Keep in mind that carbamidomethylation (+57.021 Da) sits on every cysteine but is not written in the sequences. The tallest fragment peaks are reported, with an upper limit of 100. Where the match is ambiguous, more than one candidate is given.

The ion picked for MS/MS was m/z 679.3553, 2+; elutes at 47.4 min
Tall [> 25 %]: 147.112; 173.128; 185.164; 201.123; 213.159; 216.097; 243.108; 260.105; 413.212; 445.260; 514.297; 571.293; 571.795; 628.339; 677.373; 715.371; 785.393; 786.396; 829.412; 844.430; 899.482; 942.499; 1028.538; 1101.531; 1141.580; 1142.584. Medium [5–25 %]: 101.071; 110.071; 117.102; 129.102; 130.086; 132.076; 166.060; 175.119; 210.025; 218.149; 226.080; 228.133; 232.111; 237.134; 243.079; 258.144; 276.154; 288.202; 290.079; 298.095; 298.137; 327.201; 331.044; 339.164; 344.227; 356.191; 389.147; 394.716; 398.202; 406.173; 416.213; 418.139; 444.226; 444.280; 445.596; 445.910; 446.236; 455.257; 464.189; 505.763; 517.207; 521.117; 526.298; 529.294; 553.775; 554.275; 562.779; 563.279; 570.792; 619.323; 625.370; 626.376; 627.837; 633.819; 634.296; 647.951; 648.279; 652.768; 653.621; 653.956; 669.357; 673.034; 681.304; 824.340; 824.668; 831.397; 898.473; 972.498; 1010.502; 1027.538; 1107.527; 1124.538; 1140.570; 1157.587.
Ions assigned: 101.071 [immonium Q]; 173.128 [a2]; 175.119 [y1]; 201.123 [b2]; 288.202 [y2]; 356.191 [int QLN]; 398.202 [b4-H2O]; 416.213 [b4]; 514.297 [y4]; 529.294 [b5]; 628.339 [y5]; 715.371 [y6]; 829.412 [y7]; 942.499 [y8]; 1140.570 [y10-NH3]; 1157.587 [y10]
Best candidate: SLSQLNSNPELR
Confidence: 99%
Monoisotopic mass: 1356.6997 Da
Precursor mass error: -2.7 ppm
Backbone bonds with an ion: 8 of 11
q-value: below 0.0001
Protein: Prominin-1 (PROM1, O43490)
Location: 322-333
Protein's organism: Homo sapiens
Termini: one end was not made by the enzyme
Residues whose order the peaks leave open: S1-L2, S3-Q4, P9-E10

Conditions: Source species: Homo sapiens. Sample details: material: tracheal aspirate; clinical group: intubated premature infant with lung injury. The protease here was trypsin. Spectra from Q Exactive, fragmentation method HCD.